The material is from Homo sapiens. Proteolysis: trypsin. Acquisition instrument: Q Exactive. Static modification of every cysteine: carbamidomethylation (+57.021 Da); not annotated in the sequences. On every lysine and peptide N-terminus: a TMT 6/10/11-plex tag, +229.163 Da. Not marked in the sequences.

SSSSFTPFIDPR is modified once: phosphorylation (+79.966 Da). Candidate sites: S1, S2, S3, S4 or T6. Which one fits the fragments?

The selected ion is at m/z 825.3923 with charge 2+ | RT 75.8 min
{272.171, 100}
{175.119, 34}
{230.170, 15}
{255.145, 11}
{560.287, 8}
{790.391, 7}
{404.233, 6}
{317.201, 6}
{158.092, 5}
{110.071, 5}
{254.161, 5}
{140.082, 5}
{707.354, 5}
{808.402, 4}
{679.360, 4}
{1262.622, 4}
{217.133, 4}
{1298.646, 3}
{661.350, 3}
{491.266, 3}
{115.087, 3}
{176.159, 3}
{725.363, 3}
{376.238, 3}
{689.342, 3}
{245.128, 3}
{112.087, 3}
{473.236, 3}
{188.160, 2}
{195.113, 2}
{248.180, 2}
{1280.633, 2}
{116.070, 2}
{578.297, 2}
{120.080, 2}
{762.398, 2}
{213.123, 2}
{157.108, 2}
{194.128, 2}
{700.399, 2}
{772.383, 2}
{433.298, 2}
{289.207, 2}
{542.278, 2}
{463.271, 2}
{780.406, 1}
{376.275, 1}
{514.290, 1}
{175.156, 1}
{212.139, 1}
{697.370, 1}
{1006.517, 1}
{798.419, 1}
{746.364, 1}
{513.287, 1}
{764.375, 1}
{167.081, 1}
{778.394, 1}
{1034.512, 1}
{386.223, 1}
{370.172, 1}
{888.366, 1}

With the modification on T6 there is a fit to b4 at 578.297 and b5 at 725.363; with it on S4 there is not. Agreement with b3 at 491.266, b4 at 578.297 and b5 at 725.363 is found for T6 but not for S3. Modification at T6 explains b2 at 404.233, b3 at 491.266 and b5 at 725.363; modification at S2 does not. Assigned site T6: SSSSFT(ph)PFIDPR.

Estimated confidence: firm
Identified fragments: y1 175.119, y2 272.171, b1 317.201, b2 404.233, b3 491.266, b4 578.297, b5 725.363, y1-H2O 157.108, y1-NH3 158.092, y2-H2O 254.161, y2-NH3 255.145, y3-NH3 370.172, b2-H2O 386.223, b4-H2O 560.287, b5-H2O 707.354, b6-H3PO4 808.402, b6-H2O 888.366, b10-H3PO4 1280.633, a1 289.207, a2 376.238, a3 463.271, a5 697.370, internal PF-CO 217.133, internal PF 245.128, internal PFID 473.236, R-NH3 immonium 112.087, F immonium 120.080, whole tag 230.170